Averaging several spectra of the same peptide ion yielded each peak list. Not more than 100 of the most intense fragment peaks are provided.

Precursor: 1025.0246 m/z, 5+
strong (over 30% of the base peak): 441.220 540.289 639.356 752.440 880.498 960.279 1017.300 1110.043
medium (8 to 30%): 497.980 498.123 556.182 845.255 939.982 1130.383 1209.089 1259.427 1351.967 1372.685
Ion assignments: 441.220 is y3; 540.289 is y4; 639.356 is y5; 752.440 is y6; 880.498 is y7; 1372.685 is y12; 1110.043 is y20(2+); 1209.089 is y22(2+); 556.182 is b4; 845.255 is b6; 960.279 is b7; 1017.300 is b8; 1130.383 is b9; 1259.427 is b10
Matches:
1. HC(cam)EEC(cam)EDGLEN(deam)YC(cam)DHMTGTYN(deam)SPTPDEPGHTLGGYSQQIVVHER (0.90)
PTMs: carbamidomethylation on C2, carbamidomethylation on C5, deamidation on N11, carbamidomethylation on C13 and deamidation on N21 | Monoisotopic mass: 5120.0866 Da | Bond coverage: 14 of 43 | Protein: Aldehyde reductase YahK (yahK, P75691) | Taxon: Escherichia coli | Order not fixed by the main ion series: H1-E4, C5-E6, N11-S22, P23-T24, P25-L32, G33-Q37, H42-R44

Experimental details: Biological source: Escherichia coli. Peptide fragmentation: HCD.